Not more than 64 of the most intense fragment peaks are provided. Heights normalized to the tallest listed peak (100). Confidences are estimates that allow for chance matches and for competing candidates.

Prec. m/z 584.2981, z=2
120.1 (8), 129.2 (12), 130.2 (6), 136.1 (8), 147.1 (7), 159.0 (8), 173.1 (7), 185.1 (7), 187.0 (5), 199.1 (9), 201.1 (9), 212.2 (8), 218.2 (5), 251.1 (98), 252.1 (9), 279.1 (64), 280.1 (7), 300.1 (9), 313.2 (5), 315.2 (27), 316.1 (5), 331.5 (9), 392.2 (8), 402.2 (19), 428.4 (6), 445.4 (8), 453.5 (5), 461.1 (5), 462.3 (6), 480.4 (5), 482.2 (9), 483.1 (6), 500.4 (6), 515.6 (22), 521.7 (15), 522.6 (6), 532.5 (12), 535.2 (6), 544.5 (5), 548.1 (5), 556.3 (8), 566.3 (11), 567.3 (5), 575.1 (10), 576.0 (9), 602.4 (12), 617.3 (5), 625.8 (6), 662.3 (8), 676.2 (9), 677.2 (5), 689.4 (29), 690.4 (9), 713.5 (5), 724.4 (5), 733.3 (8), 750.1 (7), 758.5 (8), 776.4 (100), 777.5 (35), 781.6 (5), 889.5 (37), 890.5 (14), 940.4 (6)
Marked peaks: y1+ +K (147.1), y2+ +A (218.2), y3+ +P (315.2), y4+ +S (402.2), y6+ +SL (602.4), y7+ +S (689.4), y8+ +S (776.4), y9+ +I (889.5), y9++ (445.4), b2+ +DY (279.1), b3+ +I (392.2), b5+ +SS (566.3), y1-H2O+ (129.2), y2-NH3+ (201.1), y8-H2O+ (758.5), b4-NH3+ (462.3), a2+ (251.1), immonium Y (136.1), b5+ M+1 (567.3), y7+ M+1 (690.4), y8+ M+1 (777.5), y9+ M+1 (890.5)
What it could be:
#1 DYISSSLSPAK	confident
Elemental formula: C51H82N12O19
Calculated mass: 1166.5819 Da
Backbone bonds with an ion: 8 of 10
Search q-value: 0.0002
Protein: Transcription termination/antitermination protein NusA (nusA, B8I6E4)
Organism: Ruminiclostridium cellulolyticum
Measured neutral mass: 1166.582 Da
Stretches of unproven order: D1-Y2, S6-L7

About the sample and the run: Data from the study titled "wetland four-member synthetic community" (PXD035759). Recorded for this sample: organism: Ruminiclostridium cellulolyticum + Desulfovibrio vulgaris + Methanospirillum hungatei + Methanosaeta concilii; strain: H10 + Hildenborough + JF-1 + GP6; material: cells (quad-culture cell pellet); medium: modified VM medium with 10 g/L cellulose. Enzyme: trypsin. Tandem mass spectra were obtained on LTQ Orbitrap Elite by means of HCD fragmentation. Fragments were measured at unit resolution, so match them within 0.5 m/z.